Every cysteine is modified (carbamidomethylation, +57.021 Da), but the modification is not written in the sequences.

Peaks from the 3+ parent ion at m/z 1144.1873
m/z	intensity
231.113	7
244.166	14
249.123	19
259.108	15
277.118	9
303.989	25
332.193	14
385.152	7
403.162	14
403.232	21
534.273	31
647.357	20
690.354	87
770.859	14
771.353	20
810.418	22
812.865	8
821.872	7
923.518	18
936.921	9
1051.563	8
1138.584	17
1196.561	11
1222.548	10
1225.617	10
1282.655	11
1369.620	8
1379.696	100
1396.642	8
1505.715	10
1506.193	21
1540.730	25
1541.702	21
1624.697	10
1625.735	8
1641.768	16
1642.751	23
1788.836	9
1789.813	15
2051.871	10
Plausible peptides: no confident match
Neutral mass: 3429.540 Da

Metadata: The specimen is from Bos taurus. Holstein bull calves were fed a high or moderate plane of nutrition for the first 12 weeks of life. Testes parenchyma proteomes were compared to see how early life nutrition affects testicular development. Conditions of this sample: material: testes parenchyma. Protease used: trypsin. Tandem mass spectra were obtained on Q Exactive by means of HCD fragmentation.